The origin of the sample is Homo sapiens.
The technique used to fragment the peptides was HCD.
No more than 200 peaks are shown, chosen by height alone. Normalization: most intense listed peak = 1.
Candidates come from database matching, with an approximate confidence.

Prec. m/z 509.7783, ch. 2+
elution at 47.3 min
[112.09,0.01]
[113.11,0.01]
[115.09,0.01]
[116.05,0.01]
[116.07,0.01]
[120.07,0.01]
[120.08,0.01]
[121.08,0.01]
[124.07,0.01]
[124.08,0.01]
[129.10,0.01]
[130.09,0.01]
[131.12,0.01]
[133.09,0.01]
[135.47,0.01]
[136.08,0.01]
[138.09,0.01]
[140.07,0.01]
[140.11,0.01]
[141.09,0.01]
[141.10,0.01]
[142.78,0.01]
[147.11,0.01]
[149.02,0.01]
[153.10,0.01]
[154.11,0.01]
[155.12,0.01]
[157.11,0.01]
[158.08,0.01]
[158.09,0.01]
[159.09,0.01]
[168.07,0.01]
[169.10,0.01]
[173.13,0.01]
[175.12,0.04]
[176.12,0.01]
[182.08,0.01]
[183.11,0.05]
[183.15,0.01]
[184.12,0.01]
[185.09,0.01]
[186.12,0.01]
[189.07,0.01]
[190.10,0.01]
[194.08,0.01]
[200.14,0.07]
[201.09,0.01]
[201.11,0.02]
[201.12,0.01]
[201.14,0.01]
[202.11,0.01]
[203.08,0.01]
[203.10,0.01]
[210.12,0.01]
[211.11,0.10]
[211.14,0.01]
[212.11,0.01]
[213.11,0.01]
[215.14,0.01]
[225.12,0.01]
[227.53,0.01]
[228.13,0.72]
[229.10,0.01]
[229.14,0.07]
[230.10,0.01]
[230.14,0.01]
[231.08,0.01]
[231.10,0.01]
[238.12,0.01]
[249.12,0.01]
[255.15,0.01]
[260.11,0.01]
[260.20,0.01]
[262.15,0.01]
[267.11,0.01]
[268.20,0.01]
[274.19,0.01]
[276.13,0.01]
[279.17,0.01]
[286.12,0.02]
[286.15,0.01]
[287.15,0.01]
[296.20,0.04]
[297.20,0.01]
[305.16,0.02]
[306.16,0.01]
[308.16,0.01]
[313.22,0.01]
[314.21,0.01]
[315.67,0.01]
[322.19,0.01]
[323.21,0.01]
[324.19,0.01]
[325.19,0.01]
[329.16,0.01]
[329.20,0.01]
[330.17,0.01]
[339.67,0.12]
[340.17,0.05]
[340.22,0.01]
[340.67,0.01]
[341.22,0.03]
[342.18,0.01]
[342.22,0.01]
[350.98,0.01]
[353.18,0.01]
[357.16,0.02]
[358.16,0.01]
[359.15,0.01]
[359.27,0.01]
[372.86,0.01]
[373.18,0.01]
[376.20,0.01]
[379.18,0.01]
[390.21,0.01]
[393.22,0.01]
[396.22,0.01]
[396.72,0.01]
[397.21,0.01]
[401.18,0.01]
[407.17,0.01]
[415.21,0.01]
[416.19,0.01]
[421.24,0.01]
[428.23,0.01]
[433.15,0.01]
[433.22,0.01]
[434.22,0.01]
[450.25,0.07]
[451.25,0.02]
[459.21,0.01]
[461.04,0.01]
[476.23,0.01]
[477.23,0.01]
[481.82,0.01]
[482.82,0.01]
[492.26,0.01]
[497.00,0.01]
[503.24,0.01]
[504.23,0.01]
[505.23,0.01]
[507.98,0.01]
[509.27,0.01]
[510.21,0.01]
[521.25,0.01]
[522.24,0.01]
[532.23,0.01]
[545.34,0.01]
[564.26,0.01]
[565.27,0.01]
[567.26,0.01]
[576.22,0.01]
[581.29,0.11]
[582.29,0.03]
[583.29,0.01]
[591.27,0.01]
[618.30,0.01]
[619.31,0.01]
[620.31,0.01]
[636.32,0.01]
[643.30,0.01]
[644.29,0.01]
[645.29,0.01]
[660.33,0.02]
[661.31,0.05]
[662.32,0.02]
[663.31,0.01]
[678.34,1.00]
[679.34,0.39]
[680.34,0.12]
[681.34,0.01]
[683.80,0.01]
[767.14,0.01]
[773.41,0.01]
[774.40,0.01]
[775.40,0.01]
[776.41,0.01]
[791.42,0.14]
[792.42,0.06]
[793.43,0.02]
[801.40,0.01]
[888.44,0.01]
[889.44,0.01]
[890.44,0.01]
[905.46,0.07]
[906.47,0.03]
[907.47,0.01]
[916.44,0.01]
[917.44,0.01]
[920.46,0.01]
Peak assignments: {"678.34": "y6", "228.13": "b2", "679.34": "y6 iso1", "791.42": "y7", "680.34": "y6 iso2", "339.67": "y6++", "581.29": "y5", "211.11": "b2-NH3", "450.25": "y4", "229.14": "b2 iso1", "200.14": "a2", "905.46": "y8", "792.42": "y7 iso1", "661.31": "y6-NH3", "340.17": "y6++ iso1", "175.12": "y1", "906.47": "y8 iso1", "341.22": "b3", "582.29": "y5 iso1", "357.16": "internal PMGA", "451.25": "y4 iso1", "793.43": "y7 iso2", "286.12": "internal PMG", "662.32": "y6-NH3 iso1", "305.16": "y2-NH3", "120.08": "F immonium", "504.23": "internal PMGAF", "907.47": "y8 iso2", "340.67": "y6++ iso2", "396.22": "y7++", "433.22": "y4-NH3", "583.29": "y5 iso2", "212.11": "b2-NH3 iso1", "322.19": "y2", "888.44": "y8-NH3", "313.22": "a3", "564.26": "y5-NH3", "342.22": "b3 iso1", "774.40": "y7-NH3", "681.34": "y6 iso3", "230.14": "b2 iso2", "158.09": "y1-NH3", "324.19": "b3-NH3", "393.22": "y3", "260.11": "internal MGA", "396.72": "y7++ iso1", "323.21": "b3-H2O", "325.19": "internal NIP", "211.14": "internal IP", "183.15": "internal IP-CO", "358.16": "internal PMGA iso1", "505.23": "internal PMGAF iso1", "889.44": "y8-NH3 iso1", "276.13": "internal GAF", "775.40": "y7-NH3 iso1", "376.20": "y3-NH3", "176.12": "y1 iso1", "407.17": "internal MGAF", "434.22": "y4-NH3 iso1", "157.11": "y1-H2O", "306.16": "y2-NH3 iso1", "421.24": "b4-NH3", "189.07": "internal MG", "112.09": "R-NH3 immonium", "890.44": "y8-NH3 iso2", "776.41": "y7-NH3 iso2", "342.18": "internal IPM", "210.12": "b2-H2O", "121.08": "F immonium iso1", "213.11": "b2-NH3 iso2"}
Interpretation: INIPMGAFR, 99%
Modified residues: none
Mass error: -0.9 ppm
Intensity explained: 90%
Bond coverage: 8 of 8
Organism: Homo sapiens
Residues whose order the peaks leave open: none